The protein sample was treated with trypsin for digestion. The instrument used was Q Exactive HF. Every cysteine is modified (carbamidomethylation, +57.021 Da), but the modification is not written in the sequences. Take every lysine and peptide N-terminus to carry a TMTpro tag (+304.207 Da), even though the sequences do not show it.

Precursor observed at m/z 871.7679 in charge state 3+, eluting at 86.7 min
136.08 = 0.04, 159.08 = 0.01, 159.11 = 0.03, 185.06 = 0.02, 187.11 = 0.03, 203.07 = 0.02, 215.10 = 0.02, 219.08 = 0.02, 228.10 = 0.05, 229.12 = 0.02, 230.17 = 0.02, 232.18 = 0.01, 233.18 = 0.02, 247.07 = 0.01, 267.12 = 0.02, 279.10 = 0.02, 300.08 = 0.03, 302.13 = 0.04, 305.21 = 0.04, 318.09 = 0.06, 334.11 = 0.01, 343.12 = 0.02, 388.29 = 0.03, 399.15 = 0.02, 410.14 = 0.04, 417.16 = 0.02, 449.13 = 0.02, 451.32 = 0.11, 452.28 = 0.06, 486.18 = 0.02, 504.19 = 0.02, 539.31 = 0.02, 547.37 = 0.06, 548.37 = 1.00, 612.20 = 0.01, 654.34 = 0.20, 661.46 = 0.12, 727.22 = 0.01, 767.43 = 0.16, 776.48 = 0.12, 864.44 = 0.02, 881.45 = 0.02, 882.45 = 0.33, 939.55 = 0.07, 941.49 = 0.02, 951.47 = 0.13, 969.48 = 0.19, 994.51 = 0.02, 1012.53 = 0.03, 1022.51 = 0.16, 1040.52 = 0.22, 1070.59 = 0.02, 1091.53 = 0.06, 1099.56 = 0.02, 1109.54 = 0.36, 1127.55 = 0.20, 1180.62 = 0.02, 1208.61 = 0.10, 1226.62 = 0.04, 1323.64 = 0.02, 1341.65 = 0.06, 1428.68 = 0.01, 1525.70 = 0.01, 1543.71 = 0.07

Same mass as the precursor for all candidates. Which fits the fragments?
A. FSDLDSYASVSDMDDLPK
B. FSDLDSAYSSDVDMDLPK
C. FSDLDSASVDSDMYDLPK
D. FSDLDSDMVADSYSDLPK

Option C, FSDLDSASVDSDMYDLPK.

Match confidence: 99%
Annotated peaks:
| m/z | ion |
|---|---|
| 136.08 | imm Y |
| 159.08 | internal-SA |
| 159.11 | internal-SV-CO |
| 185.06 | internal-SD-H2O |
| 187.11 | internal-SV |
| 203.07 | internal-SD |
| 215.10 | internal-VD |
| 219.08 | internal-DM-CO |
| 229.12 | internal-DL |
| 247.07 | internal-DM |
| 279.10 | internal-YD |
| 300.08 | internal-DSD-H2O |
| 302.13 | internal-SVD |
| 305.21 | intact tag |
| 318.09 | internal-DSD |
| 334.11 | internal-SDM |
| 410.14 | internal-DMY |
| 417.16 | internal-VDSD |
| 449.13 | internal-DSDM |
| 451.32 | y1 |
| 452.28 | b1 |
| 539.31 | b2 |
| 548.37 | y2 |
| 654.34 | b3 |
| 661.46 | y3 |
| 767.43 | b4 |
| 776.48 | y4 |
| 864.44 | b5-H2O |
| 882.45 | b5 |
| 939.55 | y5 |
| 941.49 | a6 |
| 951.47 | b6-H2O |
| 969.48 | b6 |
| 1012.53 | a7 |
| 1022.51 | b7-H2O |
| 1040.52 | b7 |
| 1070.59 | y6 |
| 1099.56 | a8 |
| 1109.54 | b8-H2O |
| 1127.55 | b8 |
| 1208.61 | b9-H2O |
| 1226.62 | b9 |
| 1323.64 | b10-H2O |
| 1341.65 | b10 |
| 1428.68 | b11 |
| 1525.70 | b12-H2O |
| 1543.71 | b12 |